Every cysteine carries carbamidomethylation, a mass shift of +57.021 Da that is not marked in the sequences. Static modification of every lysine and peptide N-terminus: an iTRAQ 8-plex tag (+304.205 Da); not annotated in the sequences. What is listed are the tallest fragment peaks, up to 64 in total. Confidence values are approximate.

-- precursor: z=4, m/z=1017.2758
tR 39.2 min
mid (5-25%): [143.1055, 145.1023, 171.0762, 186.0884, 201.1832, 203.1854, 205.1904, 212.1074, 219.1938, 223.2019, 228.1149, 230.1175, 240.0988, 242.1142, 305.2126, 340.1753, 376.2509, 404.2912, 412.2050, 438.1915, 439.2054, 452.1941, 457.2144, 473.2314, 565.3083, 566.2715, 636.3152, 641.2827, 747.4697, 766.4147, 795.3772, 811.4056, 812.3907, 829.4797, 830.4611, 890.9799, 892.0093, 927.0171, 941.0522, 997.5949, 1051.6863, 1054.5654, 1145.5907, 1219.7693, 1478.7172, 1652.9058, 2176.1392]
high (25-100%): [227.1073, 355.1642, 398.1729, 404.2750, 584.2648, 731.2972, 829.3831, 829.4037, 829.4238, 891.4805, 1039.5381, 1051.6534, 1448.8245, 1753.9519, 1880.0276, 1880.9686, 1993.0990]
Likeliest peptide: VGGTKPAGGDFGEVLNSTANASATSEPLPEQTQGGL
Reliability: highly likely
Modifications: only the fixed ones
Mass error: -0.3 ppm
Organism: Felis catus
Measured neutral mass: 4065.074 Da
Stretches of unproven order: G2-K5, P6-A7, G8-D10, F11-G12, V14-N16, S17-E26, P27-L28, P29-L36
Ion assignments: y8 at 829.40, y10 at 1039.54, b1 at 404.28, b5 at 1051.69, b7 at 1219.77, b10 at 1448.82, b12 at 1652.91, b13++ at 891.48, b16++ at 1054.57, y8-H2O at 811.41, y8-NH3 at 812.39, int. AGG at 186.09, int. PEQTQ at 584.26, int. PEQTQG at 641.28, tag ion at 305.21

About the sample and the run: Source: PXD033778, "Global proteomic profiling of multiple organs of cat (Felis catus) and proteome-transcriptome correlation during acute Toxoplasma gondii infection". This one is from Felis catus. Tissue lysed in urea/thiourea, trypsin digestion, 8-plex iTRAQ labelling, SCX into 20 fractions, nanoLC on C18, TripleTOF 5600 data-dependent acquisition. Conditions of this sample: time: 7 days post-infection. The enzyme used for digestion was trypsin. Recorded on TripleTOF 5600.